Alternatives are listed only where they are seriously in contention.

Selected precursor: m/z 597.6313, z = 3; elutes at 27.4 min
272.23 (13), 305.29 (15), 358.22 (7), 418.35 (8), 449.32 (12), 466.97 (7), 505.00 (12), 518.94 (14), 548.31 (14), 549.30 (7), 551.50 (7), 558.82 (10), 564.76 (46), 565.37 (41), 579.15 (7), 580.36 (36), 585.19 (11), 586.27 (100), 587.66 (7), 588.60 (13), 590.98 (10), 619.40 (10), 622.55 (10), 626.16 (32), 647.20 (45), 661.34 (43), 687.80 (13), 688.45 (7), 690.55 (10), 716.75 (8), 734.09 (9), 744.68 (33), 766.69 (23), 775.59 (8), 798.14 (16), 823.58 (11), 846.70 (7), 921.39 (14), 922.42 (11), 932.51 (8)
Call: VPQSTKAEMEAAVAAC[+57.0215]K, highly likely, 90%
Modified residues: carbamidomethylation on C16
Calculated monoisotopic mass: 1789.8703 Da
Explained intensity: 21%
Cleavages seen: 6 of 16
Source protein: Methylmalonate-semialdehyde/malonate-semialdehyde dehydrogenase [acylating], mitochondrial (Aldh6a1, Q02253)
Protein positions: 71-87
Protein's organism: Rattus norvegicus
Observed mass: 1789.872 Da
Residues whose order the peaks leave open: Q3-E10, A14-K17
Fragment ions:
| m/z | ion |
|---|---|
| 449.32 | y4 |
| 548.31 | y5 |
| 619.40 | y6 |
| 798.14 | y15(2+) |
| 846.70 | y16(2+) |
| 564.76 | y16(3+) |
| 551.50 | b10(2+) |
| 622.55 | b12(2+) |
| 466.97 | y9-H2O(2+) |
| 690.55 | y7 or y13(2+) |
| 734.09 | y14(2+) or b15-H2O(2+) |

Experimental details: The sample was obtained from Rattus norvegicus. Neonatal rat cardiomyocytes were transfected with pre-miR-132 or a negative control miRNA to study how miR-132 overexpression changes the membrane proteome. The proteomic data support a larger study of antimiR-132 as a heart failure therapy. The sample: material: neonatal rat cardiomyocytes, membrane protein fraction. The protease used was trypsin. Measured on Orbitrap Fusion Lumos. Fragment m/z values are accurate only to about 0.5.